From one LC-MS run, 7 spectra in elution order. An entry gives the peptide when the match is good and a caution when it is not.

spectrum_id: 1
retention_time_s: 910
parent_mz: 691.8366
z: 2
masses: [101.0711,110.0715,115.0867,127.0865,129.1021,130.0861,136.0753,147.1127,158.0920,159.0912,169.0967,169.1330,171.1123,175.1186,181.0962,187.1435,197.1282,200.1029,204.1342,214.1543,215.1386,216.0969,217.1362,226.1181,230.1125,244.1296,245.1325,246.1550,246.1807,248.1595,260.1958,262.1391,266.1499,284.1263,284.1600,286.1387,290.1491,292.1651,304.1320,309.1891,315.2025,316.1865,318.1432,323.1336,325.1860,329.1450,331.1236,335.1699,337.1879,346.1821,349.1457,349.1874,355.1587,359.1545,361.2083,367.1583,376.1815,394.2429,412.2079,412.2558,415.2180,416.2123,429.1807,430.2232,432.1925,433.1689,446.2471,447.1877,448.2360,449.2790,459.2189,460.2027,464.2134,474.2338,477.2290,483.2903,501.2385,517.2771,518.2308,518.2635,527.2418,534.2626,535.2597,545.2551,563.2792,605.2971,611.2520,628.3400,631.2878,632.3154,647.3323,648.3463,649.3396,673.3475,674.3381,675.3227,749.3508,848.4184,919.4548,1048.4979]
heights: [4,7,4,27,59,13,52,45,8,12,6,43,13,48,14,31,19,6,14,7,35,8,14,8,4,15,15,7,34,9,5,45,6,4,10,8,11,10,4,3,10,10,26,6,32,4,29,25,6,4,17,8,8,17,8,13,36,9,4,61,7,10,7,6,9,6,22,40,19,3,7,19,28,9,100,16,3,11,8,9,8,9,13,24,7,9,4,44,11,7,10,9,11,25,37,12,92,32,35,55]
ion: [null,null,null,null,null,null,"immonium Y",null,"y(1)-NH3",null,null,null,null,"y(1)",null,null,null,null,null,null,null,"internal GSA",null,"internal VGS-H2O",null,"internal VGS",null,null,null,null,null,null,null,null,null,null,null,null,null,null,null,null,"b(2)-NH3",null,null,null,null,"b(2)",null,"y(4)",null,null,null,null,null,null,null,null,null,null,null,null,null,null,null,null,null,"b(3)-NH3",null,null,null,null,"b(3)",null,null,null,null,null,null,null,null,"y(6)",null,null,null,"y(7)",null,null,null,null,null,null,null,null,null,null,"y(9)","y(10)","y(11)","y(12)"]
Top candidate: (+43.01)-YKEAVGSATSGGGR [moderate, 75%] or YK(+43.01)EAVGSATSGGGR [very weak, 15%]
Precursor neutral mass: 1381.659 Da

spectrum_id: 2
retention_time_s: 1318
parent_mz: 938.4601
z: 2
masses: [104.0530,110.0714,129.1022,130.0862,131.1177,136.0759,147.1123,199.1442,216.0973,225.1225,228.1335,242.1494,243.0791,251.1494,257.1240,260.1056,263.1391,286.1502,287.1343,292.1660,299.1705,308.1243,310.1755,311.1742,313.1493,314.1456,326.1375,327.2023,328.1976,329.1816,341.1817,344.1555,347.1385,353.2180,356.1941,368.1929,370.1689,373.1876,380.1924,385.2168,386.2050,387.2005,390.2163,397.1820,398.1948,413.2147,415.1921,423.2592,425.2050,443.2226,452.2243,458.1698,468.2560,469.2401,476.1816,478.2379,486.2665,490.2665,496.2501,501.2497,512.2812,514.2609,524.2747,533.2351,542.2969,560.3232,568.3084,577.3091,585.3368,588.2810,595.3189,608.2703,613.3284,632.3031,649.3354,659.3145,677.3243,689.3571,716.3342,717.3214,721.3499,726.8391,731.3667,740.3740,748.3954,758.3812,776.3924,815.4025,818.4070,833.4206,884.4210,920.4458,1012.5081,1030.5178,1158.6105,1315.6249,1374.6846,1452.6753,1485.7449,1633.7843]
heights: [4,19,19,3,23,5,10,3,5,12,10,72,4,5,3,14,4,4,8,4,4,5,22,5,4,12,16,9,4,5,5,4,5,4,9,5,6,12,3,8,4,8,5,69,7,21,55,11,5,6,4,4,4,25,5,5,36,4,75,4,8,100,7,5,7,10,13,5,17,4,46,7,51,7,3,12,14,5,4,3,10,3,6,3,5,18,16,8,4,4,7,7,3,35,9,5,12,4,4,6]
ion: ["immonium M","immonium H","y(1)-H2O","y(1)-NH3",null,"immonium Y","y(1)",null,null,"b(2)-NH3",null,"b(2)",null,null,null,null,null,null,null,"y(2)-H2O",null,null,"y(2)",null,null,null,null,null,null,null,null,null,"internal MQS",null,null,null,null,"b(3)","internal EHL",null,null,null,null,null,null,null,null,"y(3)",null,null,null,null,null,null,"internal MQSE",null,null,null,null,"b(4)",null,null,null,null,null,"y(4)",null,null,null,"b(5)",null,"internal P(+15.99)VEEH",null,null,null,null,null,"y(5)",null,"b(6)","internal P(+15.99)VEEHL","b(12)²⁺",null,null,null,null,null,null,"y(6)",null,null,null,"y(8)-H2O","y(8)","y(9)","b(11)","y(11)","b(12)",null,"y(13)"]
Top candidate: LQMQSEKP(+15.99)VEEHLYK isolated at M+1 [strong, 90%]
Precursor neutral mass: 1874.906 Da (M+1 peak)

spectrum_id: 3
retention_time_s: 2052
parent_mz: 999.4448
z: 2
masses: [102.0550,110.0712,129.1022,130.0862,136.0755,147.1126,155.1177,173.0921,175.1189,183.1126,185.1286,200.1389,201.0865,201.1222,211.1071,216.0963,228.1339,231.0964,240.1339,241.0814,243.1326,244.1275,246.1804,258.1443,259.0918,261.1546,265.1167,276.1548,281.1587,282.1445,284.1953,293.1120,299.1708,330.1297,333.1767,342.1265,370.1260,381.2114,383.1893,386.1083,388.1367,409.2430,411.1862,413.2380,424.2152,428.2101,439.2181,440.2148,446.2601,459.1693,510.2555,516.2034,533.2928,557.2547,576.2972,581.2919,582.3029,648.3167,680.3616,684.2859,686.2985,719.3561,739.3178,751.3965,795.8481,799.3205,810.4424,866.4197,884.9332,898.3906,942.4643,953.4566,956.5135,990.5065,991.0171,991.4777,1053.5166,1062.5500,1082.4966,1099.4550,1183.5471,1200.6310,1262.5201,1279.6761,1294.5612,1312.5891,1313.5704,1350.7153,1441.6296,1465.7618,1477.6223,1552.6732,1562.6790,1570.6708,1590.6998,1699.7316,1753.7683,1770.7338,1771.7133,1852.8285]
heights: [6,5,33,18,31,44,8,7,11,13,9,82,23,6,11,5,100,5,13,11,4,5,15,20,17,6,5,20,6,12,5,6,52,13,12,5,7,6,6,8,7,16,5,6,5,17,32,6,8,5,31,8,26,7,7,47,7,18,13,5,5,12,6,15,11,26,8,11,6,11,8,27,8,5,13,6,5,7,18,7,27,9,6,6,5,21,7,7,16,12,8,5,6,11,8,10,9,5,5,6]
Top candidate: no confident match
Precursor neutral mass: 1996.875 Da

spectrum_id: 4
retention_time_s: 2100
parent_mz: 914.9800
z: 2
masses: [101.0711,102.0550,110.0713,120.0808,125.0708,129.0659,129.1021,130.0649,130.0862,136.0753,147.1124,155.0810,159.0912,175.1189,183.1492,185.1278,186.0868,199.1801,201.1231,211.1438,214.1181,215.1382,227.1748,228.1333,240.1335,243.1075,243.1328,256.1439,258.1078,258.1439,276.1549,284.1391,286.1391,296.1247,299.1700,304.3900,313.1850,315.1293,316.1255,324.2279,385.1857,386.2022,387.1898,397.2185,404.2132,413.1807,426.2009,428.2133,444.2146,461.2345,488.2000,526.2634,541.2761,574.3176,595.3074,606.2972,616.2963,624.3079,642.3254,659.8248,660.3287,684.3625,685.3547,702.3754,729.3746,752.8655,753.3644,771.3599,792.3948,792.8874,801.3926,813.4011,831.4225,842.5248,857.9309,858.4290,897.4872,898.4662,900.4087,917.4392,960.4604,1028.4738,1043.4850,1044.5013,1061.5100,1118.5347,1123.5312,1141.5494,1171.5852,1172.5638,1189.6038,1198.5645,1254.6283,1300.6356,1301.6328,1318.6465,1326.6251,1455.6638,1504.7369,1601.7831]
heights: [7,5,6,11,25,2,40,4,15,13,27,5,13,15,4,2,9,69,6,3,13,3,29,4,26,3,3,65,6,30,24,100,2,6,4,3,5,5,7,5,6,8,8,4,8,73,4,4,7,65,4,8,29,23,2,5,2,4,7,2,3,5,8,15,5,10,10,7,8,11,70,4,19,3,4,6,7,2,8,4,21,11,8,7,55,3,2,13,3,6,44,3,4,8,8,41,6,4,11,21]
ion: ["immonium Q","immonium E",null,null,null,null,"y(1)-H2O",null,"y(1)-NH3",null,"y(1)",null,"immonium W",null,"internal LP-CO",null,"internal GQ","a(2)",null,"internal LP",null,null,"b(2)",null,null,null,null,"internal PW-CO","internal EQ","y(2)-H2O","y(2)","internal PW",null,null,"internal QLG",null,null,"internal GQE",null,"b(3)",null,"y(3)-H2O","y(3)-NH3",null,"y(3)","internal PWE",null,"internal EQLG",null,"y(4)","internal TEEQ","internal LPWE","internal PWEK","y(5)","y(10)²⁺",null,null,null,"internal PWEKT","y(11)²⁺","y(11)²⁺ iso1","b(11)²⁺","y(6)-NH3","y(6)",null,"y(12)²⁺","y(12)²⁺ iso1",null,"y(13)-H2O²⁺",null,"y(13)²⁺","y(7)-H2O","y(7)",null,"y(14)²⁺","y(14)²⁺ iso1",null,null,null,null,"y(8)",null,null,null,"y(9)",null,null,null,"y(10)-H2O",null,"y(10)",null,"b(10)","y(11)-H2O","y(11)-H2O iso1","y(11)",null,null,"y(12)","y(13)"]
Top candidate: LLPWEKTEEQLGQEK isolated at M+1 [very strong, 99%]
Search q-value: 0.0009; Precursor neutral mass: 1827.945 Da (M+1 peak)

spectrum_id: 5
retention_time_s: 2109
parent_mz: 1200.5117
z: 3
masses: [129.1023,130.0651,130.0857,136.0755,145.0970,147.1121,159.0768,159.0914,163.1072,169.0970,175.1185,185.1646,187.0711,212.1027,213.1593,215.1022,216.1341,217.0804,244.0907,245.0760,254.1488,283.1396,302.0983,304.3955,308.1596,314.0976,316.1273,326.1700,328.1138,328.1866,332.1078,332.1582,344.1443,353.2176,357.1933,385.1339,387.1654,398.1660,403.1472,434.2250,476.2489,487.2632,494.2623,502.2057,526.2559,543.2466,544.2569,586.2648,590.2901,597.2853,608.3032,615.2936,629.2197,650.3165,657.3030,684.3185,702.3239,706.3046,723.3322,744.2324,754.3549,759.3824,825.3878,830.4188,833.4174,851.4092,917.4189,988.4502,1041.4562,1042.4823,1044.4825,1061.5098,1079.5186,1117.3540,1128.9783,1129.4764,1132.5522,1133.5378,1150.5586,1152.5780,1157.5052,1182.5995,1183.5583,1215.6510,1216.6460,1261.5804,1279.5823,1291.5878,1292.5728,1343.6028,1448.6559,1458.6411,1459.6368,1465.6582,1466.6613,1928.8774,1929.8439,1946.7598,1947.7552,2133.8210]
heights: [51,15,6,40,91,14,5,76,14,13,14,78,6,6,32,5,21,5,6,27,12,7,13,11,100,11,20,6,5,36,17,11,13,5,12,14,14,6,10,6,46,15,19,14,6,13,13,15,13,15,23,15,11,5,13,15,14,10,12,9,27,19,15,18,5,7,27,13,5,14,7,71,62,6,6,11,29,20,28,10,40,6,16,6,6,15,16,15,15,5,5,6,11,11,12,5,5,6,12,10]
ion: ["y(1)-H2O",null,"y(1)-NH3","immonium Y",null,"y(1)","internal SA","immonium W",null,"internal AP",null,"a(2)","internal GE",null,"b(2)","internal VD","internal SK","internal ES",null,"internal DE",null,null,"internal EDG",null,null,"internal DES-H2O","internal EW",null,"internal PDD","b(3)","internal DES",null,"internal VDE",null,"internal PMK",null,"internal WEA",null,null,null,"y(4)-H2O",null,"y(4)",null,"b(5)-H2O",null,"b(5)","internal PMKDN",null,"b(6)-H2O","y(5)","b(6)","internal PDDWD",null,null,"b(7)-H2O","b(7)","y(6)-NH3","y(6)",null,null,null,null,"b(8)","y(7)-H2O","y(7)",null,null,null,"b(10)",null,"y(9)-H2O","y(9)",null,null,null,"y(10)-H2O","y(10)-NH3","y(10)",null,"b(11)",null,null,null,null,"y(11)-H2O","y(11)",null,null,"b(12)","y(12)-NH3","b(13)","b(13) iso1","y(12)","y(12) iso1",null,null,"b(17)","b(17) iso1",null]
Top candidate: IVDESASKPDDWDDEEDGEWEAPMKDNP(+15.99)AYK isolated at M+2 [very strong, 99%]
Precursor neutral mass: 3598.513 Da (M+2 peak)

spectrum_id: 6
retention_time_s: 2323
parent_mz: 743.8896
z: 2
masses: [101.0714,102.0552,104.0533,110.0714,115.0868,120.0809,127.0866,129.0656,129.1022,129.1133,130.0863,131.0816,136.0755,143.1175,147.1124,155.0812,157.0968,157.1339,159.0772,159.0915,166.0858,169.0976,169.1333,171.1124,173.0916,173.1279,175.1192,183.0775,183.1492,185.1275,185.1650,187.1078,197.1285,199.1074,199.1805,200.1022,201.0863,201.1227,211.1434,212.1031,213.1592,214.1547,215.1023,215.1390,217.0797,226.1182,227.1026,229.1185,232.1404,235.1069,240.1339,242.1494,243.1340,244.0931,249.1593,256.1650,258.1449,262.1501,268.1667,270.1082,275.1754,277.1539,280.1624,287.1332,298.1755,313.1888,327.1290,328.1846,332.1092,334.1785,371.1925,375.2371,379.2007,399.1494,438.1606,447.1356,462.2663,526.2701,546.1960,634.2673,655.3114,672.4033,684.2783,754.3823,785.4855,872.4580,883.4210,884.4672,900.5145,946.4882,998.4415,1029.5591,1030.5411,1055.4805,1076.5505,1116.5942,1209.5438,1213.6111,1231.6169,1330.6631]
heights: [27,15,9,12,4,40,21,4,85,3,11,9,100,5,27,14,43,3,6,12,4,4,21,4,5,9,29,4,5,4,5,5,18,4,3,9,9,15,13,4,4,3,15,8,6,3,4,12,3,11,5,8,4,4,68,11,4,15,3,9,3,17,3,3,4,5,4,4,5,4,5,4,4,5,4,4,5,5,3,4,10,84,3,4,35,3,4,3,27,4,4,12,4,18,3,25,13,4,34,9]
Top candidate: not identified
Precursor neutral mass: 1485.765 Da

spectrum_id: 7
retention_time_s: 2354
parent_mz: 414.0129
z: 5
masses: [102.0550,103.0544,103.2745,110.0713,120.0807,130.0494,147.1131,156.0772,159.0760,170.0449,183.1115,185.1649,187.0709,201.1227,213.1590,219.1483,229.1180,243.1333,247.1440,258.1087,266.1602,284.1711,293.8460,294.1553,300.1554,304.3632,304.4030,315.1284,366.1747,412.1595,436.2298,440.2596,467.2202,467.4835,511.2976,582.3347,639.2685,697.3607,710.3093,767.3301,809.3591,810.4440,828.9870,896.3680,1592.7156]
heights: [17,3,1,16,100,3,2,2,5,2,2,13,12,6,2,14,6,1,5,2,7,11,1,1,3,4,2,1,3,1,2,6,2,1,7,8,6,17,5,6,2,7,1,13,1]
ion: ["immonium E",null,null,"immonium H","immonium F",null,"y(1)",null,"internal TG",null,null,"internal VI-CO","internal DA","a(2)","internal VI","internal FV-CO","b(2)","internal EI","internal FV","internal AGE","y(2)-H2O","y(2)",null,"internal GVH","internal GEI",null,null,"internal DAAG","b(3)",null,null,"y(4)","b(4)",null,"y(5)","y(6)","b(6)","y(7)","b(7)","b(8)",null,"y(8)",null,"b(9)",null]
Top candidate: DIHTGDAGEIFVIDAAGVHK isolated at M+1 [very strong, 99%]
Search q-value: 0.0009; Precursor neutral mass: 2065.028 Da (M+1 peak)

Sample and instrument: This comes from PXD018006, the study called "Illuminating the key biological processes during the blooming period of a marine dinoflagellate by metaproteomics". The biological material was derived from Prorocentrum donghaiense. Metaproteomic comparison of field-collected cells of the bloom-forming marine dinoflagellate Prorocentrum donghaiense at non-bloom, mid-bloom and late-bloom stages, asking how high biomass growth is sustained under low CO2 and inorganic nutrients. The deposited runs appear to be high-pH fractions of peptide samples. The sample: material: cells (field phytoplankton); setting: coastal sea, dinoflagellate bloom area; extract: tryptic peptides, high-pH reversed-phase fraction. enzyme=trypsin. MS instrument: Q Exactive HF | fragmentation: HCD.